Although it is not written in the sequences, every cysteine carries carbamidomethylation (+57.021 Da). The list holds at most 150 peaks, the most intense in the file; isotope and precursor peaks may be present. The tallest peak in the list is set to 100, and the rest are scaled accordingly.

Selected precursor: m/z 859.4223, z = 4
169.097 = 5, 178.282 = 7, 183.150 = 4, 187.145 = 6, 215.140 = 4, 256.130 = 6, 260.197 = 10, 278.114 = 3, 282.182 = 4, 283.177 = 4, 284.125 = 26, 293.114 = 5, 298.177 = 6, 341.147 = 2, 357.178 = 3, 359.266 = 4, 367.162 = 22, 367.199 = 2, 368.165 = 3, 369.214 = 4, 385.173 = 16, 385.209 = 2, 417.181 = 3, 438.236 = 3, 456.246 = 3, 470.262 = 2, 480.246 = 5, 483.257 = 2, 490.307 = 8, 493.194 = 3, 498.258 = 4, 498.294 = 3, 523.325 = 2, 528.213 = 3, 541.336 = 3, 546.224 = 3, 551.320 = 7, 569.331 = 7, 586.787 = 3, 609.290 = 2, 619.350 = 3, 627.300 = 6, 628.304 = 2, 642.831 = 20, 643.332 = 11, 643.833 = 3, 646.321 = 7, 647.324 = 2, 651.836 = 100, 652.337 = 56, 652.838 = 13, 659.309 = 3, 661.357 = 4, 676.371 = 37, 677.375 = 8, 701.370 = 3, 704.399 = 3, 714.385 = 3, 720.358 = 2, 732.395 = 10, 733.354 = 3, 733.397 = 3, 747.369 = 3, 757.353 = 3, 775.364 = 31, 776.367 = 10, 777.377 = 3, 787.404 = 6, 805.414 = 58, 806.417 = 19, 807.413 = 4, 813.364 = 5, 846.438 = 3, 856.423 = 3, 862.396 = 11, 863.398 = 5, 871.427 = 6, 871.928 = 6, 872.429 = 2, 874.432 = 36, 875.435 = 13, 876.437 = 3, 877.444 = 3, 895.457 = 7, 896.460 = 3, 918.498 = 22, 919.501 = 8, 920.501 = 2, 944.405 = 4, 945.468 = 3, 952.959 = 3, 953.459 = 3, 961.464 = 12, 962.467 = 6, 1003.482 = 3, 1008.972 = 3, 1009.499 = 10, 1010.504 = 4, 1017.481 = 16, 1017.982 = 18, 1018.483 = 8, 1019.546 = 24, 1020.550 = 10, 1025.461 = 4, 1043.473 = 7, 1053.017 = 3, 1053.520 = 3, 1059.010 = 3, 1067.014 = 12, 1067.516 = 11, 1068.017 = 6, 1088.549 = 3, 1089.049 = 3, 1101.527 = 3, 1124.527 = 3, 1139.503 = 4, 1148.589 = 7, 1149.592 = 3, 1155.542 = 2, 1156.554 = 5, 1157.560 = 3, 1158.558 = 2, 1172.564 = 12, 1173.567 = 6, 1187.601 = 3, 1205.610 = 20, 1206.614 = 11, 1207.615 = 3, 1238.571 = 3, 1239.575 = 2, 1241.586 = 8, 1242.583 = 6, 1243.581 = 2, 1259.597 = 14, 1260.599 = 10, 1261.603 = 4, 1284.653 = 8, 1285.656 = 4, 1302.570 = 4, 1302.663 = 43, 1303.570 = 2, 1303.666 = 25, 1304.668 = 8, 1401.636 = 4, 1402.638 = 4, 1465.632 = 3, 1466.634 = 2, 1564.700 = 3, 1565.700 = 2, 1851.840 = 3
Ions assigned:
mz,ion
169.097,b2
187.145,TI-CO internal
215.140,TI internal
260.197,y2
278.114,YN internal
282.182,b3
283.177,PGK internal
284.125,PGE internal
293.114,EY internal
298.177,PIS internal
359.266,y3
369.214,b4
385.173,PGET internal
385.209,PISS internal
417.181,GEMV internal
438.236,b5-H2O
456.246,b5
483.257,PGKAE internal
490.307,y4
493.194,AEYE internal
498.258,PGETI internal
498.294,PISSL internal
528.213,YNYS internal
541.336,a6
551.320,b6-H2O
569.331,b6
619.350,y5
627.300,PGETIE internal
628.304,PGETIE internal isotope
642.831,y12-H2O++
643.332,y12-H2O++ isotope
643.833,y12-H2O++ 2nd isotope
646.321,PGKAEY internal
647.324,PGKAEY internal isotope
651.836,y12++
652.337,y12++ isotope
652.838,y12++ 2nd isotope
661.357,PISSLY internal
676.371,y6
677.375,y6 isotope
701.370,y13++
704.399,a7
714.385,b7-H2O
732.395,b7
733.397,b7 isotope
787.404,y7-H2O
805.414,y7
806.417,y7 isotope
871.427,b16++
871.928,b16++ isotope
872.429,b16++ 2nd isotope
895.457,b8
896.460,b8 isotope
918.498,y8
919.501,y8 isotope
920.501,y8 2nd isotope
952.959,b17++
953.459,b17++ isotope
1008.972,b18-NH3++
1009.499,b9
1010.504,b9 isotope
1017.481,b18++
1017.982,b18++ isotope
1018.483,b18++ 2nd isotope
1019.546,y9
1020.550,y9 isotope
1067.014,b19++
1067.516,b19++ isotope
1068.017,b19++ 2nd isotope
1088.549,y20++
1089.049,y20++ isotope
1148.589,y10
1149.592,y10 isotope
1155.542,b10-NH3
1172.564,b10
1173.567,b10 isotope
1187.601,y11-H2O
1205.610,y11
1206.614,y11 isotope
1207.615,y11 2nd isotope
1241.586,b11-H2O
1242.583,b11-H2O isotope
1243.581,b11-H2O 2nd isotope
1259.597,b11
1260.599,b11 isotope
1261.603,b11 2nd isotope
1284.653,y12-H2O
1285.656,y12-H2O isotope
1302.663,y12
1303.666,y12 isotope
1304.668,y12 2nd isotope
Peptide: APISSLYYNYSPGKAEYEVPGETIEGEMVLK
Match probability: 99%
PTMs: none; Molecular formula: C156H236N34O51S; Calculated mass: 3433.6639 Da; Precursor error: -1.1 ppm; Share of listed intensity explained: 75%; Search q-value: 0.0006; Observed mass: 3433.660 Da; Residues the ladder does not order: A1-P2, P12-E16, L30-K31

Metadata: Sample conditions: organism: Bacillus subtilis; material: purified RNA polymerase complex; genotype: RNAP from helD and rpoE (delta) deletion strain; treatment: delta and HelD added; extract: SEC-enriched crosslinked peptides; fraction: SEC fraction 5. The proteins had been digested by trypsin. Acquired on Orbitrap Fusion Lumos.